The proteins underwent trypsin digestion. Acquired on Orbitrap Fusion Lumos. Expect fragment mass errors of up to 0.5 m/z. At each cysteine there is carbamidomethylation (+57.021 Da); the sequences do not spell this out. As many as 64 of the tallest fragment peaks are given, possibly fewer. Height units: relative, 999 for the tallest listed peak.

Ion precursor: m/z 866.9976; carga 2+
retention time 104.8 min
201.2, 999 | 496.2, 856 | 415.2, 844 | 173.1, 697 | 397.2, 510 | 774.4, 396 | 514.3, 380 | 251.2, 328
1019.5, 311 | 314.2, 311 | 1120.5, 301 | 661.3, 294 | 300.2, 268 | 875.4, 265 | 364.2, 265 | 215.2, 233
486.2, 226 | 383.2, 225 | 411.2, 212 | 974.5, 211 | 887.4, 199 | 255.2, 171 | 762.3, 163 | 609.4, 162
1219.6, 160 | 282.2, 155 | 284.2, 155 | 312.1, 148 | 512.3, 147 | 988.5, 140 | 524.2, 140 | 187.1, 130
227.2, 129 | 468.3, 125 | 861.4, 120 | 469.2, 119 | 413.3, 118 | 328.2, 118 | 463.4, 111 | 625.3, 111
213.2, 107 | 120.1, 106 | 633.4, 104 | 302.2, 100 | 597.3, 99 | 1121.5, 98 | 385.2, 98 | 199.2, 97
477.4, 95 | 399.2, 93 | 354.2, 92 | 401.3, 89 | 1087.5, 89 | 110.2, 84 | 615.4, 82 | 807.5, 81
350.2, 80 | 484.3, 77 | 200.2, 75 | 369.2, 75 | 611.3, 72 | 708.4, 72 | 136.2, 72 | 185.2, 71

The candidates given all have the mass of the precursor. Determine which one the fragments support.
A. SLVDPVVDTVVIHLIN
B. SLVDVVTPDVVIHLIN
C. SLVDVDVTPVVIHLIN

Choose B, SLVDVVTPDVVIHLIN. Ion matches (b and y): 9 for A, 11 for B and 9 for C.

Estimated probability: 0.99
Fragment matches: y4 = 496.2, y5 = 609.4, y6 = 708.4, y7 = 807.5, y9 = 1019.5, y10 = 1120.5, b2 = 201.2, b3 = 300.2, b4 = 415.2, b5 = 514.3, b3-18 = 282.2, b4-18 = 397.2, a2 = 173.1, a5 = 486.2, y11 or b12-18 = 1219.6, y10 iso1 = 1121.5